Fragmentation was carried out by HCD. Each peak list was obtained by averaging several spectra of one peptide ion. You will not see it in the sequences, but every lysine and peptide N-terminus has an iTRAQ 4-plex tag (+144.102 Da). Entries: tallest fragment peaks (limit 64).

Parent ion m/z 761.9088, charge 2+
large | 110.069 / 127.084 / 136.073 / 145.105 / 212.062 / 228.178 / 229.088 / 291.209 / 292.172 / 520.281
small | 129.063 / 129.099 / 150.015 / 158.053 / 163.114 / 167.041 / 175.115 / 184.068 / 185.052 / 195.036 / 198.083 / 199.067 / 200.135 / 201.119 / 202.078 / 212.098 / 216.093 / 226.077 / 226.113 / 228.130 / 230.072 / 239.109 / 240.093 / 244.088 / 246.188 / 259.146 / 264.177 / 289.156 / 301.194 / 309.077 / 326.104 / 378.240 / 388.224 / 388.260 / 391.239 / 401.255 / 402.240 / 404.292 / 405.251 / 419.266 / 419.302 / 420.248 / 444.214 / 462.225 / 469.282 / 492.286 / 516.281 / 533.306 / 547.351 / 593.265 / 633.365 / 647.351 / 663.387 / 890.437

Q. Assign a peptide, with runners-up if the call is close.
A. FVELNENNQK (confidence 0.99)

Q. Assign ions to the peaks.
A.
- 291.209: y1
- 419.266: y2
- 533.306: y3
- 647.351: y4
- 292.172: b1
- 391.239: b2
- 520.281: b3
- 633.365: b4
- 401.255: y2-H2O
- 402.240: y2-NH3
- 516.281: y3-NH3
- 264.177: a1
- 492.286: a3
- 145.105: whole tag

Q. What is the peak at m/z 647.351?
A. Identity of m/z 647.351: y4 - the last 4 residues (NNQK), charge 1+.

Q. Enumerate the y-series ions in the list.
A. y1, y2, y3 and y4.